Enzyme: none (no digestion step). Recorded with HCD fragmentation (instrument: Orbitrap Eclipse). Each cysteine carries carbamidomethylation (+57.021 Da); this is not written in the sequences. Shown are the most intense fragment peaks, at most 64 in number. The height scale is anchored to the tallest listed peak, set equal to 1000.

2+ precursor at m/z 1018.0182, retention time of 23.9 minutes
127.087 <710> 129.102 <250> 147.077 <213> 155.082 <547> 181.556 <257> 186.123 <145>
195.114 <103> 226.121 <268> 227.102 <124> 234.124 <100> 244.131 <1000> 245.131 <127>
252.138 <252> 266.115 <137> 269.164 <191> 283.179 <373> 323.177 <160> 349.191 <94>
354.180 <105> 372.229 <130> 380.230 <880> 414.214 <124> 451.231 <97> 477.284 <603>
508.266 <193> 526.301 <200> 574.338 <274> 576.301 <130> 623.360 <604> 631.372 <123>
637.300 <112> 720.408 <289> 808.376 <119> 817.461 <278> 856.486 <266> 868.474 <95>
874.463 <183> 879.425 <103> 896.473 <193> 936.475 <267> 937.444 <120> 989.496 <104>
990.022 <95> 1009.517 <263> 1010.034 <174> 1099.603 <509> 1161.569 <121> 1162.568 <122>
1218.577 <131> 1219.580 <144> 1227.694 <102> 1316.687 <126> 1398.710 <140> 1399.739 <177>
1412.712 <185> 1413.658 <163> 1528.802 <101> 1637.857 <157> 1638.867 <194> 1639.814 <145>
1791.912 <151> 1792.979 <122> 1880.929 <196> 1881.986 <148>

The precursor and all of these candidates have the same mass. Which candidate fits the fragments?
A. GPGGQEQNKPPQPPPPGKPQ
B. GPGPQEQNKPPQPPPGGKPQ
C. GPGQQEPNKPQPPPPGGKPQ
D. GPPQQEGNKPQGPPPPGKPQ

D, sequence GPPQQEGNKPQGPPPPGKPQ. Compare the matched b and y ions: 15 for A, 10 for B, 12 for C and 20 for D.

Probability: 99%
Fragment matches: y1 +Q = 147.08, y2 +P = 244.13, y3 +K = 372.23, y5 +PG = 526.30, y6 +P = 623.36, y7 +P = 720.41, y8 +P = 817.46, y9 +G = 874.46, y11 +PQ = 1099.60, y12 +K = 1227.69, y18 = 1880.93, y19++ +P = 989.50, b2 +GP = 155.08, b3 +P = 252.14, b6 +QQE = 637.30, b8 +GN = 808.38, b11 +KPQ = 1161.57, b12 +G = 1218.58, b14 +PP = 1412.71, b18 = 1791.91, b18++ = 896.47, y2-H2O = 226.12, y2-NH3 = 227.10, y16-H2O = 1637.86, b3-H2O = 234.12, b19-NH3++ = 936.48, a2 = 127.09, precursor-NH3++ = 1009.52, int. GK = 186.12, int. PP = 195.11, int. PGK = 283.18, int. GPPP = 349.19, int. PQQ = 354.18, int. PPGK = 380.23, int. PPQQ = 451.23, int. PPPGK = 477.28, int. PPPPGK = 574.34, b11 M+1 = 1162.57, b12 M+1 = 1219.58, y16-H2O M+1 = 1638.87